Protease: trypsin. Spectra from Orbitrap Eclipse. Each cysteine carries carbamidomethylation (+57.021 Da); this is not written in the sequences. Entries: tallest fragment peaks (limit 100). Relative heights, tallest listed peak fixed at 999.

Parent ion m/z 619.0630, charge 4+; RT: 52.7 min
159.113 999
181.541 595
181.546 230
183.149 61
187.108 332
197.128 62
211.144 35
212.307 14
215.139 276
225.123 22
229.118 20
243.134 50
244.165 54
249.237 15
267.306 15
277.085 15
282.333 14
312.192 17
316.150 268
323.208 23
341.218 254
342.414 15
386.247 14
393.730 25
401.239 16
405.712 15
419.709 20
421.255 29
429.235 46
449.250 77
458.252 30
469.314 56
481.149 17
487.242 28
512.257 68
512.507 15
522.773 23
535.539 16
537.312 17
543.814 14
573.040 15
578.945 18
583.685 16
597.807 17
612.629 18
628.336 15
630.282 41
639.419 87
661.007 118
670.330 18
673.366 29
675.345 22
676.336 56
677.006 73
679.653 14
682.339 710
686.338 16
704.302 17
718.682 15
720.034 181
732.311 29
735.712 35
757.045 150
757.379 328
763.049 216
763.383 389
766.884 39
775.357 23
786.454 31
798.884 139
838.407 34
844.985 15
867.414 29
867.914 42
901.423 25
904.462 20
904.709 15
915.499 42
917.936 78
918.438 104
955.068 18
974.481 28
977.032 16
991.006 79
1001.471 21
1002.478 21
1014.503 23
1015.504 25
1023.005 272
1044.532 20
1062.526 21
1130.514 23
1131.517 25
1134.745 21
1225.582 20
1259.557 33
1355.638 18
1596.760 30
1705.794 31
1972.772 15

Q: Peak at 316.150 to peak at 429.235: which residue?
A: The gap is 113.085, which matches leucine or isoleucine (L/I), residue mass 113.084.

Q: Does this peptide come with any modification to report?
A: Yes. On the peptide: oxidation on M15.

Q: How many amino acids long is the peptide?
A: Residue count: 21.

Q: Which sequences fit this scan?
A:
1. SVELPLTHPEYYEEM(+15.99)GIKPPK (99%)

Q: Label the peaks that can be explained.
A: {"a2": 159.113, "y17^3+": 682.339, "y19^3+ isotope": 763.383, "b2": 187.108, "int(LT)": 215.139, "y17^2+": 1023.005, "b3": 316.150, "y3": 341.218, "y19^3+": 763.049, "y18^3+": 720.034, "y13^2+": 798.884, "y15^2+ isotope": 918.438, "y6": 639.419, "y17-CH4SO^2+": 991.006, "y15^2+": 917.936, "y8-H2O^2+": 449.250, "int(LT-H2O)": 197.128, "int(LP-CO)": 183.149, "y4": 469.314, "y2": 244.165, "int(EL)": 243.134, "b4": 429.235, "y14^2+ isotope": 867.914, "y8": 915.499, "y13-CH4SO^2+": 766.884, "int(LP)": 211.144, "y7": 786.454, "y8^2+": 458.252, "y13": 1596.760, "y14^2+": 867.414, "y16^2+": 974.481, "y7^2+": 393.730, "y9^2+": 522.773, "y3-H2O": 323.208, "int(EL-H2O)": 225.123, "int(PLTHPE)": 675.345, "y9": 1044.532, "int(VE)": 229.118, "int(PLT)": 312.192, "a4": 401.239, "int(EM(+15.99))": 277.085}

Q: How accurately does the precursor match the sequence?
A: The error is -0.7 ppm relative to the theoretical m/z of 619.0634.

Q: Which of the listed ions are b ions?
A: b2, b3 and b4.

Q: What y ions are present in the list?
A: y2, y3, y4, y6, y7, y8, y9, y13, y14, y15, y16, y17, y18 and y19.